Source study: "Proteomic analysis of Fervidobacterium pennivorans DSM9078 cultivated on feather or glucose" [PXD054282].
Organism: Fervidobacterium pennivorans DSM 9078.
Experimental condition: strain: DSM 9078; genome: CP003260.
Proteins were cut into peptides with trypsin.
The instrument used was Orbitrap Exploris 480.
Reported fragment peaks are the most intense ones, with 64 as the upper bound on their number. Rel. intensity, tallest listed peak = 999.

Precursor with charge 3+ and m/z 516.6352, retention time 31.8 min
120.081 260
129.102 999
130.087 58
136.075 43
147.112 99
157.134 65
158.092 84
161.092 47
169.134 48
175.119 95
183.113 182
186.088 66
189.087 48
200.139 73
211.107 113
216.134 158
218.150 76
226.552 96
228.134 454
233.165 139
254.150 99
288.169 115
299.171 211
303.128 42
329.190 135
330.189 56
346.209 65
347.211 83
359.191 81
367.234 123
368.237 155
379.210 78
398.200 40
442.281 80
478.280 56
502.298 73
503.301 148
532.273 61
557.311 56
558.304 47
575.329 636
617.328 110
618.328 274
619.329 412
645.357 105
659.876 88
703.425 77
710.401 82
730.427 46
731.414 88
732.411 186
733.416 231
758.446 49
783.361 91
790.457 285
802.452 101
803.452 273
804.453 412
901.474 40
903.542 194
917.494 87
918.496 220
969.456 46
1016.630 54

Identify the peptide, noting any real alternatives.
  KTSGGTILSKPVGFR [confident, 99%]

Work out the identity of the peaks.
- 175.119: y1
- 379.210: y3
- 478.280: y4
- 575.329: y5
- 288.169: y5++
- 703.425: y6
- 790.457: y7
- 903.542: y8
- 1016.630: y9
- 659.876: y13++
- 710.401: y14++
- 532.273: b6
- 645.357: b7
- 758.446: b8
- 158.092: y1-NH3
- 558.304: y5-NH3
- 299.171: b3-H2O
- 254.150: internal PVG
- 303.128: internal TSGG
- 120.081: immonium F